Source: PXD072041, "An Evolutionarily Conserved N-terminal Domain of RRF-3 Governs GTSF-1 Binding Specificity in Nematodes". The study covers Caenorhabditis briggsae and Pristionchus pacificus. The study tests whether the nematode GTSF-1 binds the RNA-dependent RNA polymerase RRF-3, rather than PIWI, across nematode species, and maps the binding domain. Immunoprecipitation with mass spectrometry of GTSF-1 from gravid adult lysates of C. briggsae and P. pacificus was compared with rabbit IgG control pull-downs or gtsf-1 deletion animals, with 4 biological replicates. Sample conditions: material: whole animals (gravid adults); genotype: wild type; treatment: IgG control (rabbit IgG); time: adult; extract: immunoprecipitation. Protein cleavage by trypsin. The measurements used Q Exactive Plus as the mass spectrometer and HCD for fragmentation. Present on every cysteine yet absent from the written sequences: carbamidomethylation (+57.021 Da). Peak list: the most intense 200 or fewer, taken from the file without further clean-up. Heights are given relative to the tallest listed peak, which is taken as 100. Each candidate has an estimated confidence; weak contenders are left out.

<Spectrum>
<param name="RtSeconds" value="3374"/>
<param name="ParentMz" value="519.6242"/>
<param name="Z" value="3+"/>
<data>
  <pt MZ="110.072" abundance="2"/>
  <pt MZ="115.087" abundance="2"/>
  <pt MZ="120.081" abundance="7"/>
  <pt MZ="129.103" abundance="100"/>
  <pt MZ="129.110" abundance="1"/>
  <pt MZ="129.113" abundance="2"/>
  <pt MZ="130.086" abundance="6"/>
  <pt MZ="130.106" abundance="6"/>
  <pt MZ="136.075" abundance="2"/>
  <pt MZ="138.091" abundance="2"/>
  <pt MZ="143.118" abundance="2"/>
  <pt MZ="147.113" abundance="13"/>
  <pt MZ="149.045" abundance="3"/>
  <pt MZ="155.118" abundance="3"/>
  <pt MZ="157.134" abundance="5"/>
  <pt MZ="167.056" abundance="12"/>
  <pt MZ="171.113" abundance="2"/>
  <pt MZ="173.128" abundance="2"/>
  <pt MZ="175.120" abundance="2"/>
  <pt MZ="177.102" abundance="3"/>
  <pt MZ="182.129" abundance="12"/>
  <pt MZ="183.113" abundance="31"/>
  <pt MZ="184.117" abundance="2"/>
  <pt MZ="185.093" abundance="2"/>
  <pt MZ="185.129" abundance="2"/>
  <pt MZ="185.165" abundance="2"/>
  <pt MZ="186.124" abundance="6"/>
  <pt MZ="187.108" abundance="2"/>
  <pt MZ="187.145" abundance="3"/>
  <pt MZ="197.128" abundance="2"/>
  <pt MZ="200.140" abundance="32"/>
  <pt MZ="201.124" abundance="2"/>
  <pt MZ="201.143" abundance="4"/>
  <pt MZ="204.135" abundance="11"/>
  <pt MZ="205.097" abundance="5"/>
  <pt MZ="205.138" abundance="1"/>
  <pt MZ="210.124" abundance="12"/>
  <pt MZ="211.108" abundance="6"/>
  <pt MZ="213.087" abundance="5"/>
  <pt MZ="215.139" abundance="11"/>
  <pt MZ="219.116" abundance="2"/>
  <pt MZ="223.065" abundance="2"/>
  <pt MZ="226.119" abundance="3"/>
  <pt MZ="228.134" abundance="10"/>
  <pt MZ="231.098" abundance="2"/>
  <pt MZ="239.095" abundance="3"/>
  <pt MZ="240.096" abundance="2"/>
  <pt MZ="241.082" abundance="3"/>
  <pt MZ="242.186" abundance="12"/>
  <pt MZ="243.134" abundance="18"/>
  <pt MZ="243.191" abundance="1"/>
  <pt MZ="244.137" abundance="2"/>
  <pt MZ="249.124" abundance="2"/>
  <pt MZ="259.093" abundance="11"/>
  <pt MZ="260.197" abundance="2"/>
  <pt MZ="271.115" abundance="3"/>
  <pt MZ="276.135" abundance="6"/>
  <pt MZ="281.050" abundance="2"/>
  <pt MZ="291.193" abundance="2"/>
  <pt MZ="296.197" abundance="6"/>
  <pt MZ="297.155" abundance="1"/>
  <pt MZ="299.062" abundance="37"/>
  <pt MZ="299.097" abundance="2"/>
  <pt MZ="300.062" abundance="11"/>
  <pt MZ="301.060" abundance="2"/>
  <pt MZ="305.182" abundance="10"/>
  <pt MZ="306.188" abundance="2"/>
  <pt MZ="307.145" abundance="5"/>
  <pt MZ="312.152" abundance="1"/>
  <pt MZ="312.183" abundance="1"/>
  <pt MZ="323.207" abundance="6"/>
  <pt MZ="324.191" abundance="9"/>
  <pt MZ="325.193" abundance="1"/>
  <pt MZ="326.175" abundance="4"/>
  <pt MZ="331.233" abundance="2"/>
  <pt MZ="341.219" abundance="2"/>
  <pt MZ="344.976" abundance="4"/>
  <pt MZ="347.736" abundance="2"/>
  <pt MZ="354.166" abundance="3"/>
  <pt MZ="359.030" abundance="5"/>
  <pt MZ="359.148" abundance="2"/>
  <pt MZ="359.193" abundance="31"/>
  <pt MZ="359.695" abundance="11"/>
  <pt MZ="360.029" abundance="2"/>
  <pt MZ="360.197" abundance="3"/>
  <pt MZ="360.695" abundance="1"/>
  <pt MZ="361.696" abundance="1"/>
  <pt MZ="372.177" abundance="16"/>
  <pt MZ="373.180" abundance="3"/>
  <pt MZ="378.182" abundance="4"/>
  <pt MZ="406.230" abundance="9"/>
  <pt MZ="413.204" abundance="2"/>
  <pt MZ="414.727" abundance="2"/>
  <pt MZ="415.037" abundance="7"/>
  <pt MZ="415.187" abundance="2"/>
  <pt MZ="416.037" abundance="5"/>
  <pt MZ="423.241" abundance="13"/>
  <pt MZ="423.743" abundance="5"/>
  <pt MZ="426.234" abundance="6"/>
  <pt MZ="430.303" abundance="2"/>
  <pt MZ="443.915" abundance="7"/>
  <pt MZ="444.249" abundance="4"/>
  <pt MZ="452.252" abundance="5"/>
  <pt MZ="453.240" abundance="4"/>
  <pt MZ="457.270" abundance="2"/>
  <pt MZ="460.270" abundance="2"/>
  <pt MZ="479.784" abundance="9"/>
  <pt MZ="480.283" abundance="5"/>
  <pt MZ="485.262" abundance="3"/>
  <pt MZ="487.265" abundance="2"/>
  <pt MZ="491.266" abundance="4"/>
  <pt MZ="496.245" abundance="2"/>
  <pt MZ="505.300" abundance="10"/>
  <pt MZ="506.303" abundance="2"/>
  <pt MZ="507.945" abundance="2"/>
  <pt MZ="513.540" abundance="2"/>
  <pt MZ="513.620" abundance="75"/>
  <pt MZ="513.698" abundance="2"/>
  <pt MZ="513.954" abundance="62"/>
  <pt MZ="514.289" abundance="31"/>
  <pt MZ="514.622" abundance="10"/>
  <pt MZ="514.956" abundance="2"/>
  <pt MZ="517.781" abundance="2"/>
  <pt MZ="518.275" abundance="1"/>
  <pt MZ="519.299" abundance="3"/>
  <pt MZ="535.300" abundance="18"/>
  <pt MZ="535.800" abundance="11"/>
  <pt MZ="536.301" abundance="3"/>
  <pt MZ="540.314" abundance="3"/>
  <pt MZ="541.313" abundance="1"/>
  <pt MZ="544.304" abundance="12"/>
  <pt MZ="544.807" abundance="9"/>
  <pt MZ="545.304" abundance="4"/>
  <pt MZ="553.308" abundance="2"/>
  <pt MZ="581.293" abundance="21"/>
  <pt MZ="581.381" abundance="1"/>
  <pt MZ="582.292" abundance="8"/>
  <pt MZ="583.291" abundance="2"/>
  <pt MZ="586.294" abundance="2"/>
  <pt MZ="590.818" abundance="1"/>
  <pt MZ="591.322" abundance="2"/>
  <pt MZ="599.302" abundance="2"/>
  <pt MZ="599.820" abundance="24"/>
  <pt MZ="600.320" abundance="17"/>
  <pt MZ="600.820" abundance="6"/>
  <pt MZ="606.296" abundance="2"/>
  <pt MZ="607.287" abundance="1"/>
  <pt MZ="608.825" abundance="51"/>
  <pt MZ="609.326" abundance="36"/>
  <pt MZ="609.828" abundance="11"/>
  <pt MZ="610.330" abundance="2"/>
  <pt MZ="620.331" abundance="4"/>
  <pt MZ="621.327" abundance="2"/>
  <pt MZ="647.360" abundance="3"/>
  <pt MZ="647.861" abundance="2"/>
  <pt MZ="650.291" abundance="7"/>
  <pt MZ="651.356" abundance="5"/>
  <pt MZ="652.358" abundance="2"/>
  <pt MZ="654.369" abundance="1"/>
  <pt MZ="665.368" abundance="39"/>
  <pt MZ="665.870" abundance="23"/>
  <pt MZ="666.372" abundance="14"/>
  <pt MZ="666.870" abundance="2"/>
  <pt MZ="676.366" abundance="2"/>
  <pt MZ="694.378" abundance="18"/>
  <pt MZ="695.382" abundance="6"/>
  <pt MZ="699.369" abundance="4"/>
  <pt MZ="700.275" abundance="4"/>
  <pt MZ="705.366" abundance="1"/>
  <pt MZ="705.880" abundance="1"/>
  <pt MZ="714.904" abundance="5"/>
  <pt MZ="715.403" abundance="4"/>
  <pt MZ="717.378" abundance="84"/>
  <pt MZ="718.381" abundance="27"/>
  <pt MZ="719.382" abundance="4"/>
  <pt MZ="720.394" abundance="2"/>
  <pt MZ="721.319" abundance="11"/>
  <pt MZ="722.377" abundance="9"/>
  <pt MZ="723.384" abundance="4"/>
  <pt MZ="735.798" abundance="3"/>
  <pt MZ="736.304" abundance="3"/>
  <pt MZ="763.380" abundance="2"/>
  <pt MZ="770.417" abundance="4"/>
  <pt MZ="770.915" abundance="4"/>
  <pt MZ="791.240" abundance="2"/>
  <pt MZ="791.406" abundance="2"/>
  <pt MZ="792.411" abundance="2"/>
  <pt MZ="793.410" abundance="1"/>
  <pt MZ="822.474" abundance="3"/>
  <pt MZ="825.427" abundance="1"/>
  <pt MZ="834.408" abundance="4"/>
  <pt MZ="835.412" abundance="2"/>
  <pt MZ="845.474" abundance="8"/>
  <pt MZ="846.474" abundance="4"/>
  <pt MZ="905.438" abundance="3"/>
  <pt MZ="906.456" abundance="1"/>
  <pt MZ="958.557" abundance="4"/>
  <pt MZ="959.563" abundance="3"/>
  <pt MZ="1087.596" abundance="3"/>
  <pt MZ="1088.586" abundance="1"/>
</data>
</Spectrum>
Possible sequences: {"QVIEELKPDVTTGK": 0.99}
Calculated monoisotopic mass: 1555.8457 Da
Precursor error: +3.2 ppm
Explained intensity: 77%
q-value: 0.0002
Source protein: Small ribosomal subunit protein RACK1 (WBGene00096829, A0A8R1Y7N3)
Protein's organism: Pristionchus pacificus
Measured neutral mass: 1555.851 Da
Order not fixed by the main ion series: none
Explained peaks:
| m/z | ion |
|---|---|
| 147.11 | y1 |
| 204.14 | y2 |
| 305.18 | y3 |
| 406.23 | y4 |
| 505.30 | y5 |
| 620.33 | y6 |
| 717.38 | y7 |
| 359.19 | y7(2+) |
| 845.47 | y8 |
| 423.24 | y8(2+) |
| 958.56 | y9 |
| 479.78 | y9(2+) |
| 1087.60 | y10 |
| 544.30 | y10(2+) |
| 608.83 | y11(2+) |
| 665.37 | y12(2+) |
| 443.92 | y12(3+) |
| 714.90 | y13(2+) |
| 228.13 | b2 |
| 341.22 | b3 |
| 599.30 | b5 |
| 705.88 | b13(2+) |
| 129.10 | y1-H2O |
| 130.09 | y1-NH3 |
| 186.12 | y2-H2O |
| 187.11 | y2-NH3 |
| 699.37 | y7-H2O |
| 414.73 | y8-NH3(2+) |
| 535.30 | y10-H2O(2+) |
| 599.82 | y11-H2O(2+) |
| 210.12 | b2-H2O |
| 211.11 | b2-NH3 |
| 323.21 | b3-H2O |
| 324.19 | b3-NH3 |
| 452.25 | b4-H2O |
| 453.24 | b4-NH3 |
| 581.29 | b5-H2O |
| 694.38 | b6-H2O |
| 822.47 | b7-H2O |
| 460.27 | b8-H2O(2+) |
| 517.78 | b9-H2O(2+) |
| 200.14 | a2 |
| 513.62 | parent-H2O(3+) |
| 173.13 | int. VT-CO |
| 183.11 | int. VT-H2O |
| 185.09 | int. PD-CO |
| 201.12 | int. VT |
| 213.09 | int. PD |
| 215.14 | int. IE-CO |
| 231.10 | int. EE-CO |
| 241.08 | int. EE-H2O |
| 242.19 | int. LK |
| 243.13 | int. IE |
| 259.09 | int. EE |
| 354.17 | int. IEE-H2O |
| 372.18 | int. IEE |
| 413.20 | int. PDVT |
| 485.26 | int. IEEL |
| 184.12 | int. VT-H2O+i |
| 201.14 | a2+i |
| 205.14 | y2+i |
| 243.19 | int. LK+i |
| 244.14 | int. IE+i |
| 306.19 | y3+i |
| 325.19 | b3-NH3+i |
| 359.70 | y7(2+)+i |
| 360.20 | y7(2+)+2i |
| 360.70 | y7(2+)+3i |
| 373.18 | int. IEE+i |
| 423.74 | y8(2+)+i |
| 444.25 | y12(3+)+i |
| 480.28 | y9(2+)+i |
| 506.30 | y5+i |
| 513.95 | parent-H2O(3+)+i |
| 514.29 | parent-H2O(3+)+2i |
| 514.62 | parent-H2O(3+)+3i |
| 535.80 | y10-H2O(2+)+i |
| 536.30 | y10-H2O(2+)+2i |
| 544.81 | y10(2+)+i |
| 545.30 | y10(2+)+2i |
| 582.29 | b5-H2O+i |
| 583.29 | b5-H2O+2i |
| 600.32 | y11-H2O(2+)+i |
| 600.82 | y11-H2O(2+)+2i |
| 609.33 | y11(2+)+i |
| 609.83 | y11(2+)+2i |
| 610.33 | y11(2+)+3i |
| 665.87 | y12(2+)+i |
| 666.37 | y12(2+)+2i |
| 666.87 | y12(2+)+3i |
| 695.38 | b6-H2O+i |
| 715.40 | y13(2+)+i |
| 718.38 | y7+i |
| 719.38 | y7+2i |
| 846.47 | y8+i |
| 959.56 | y9+i |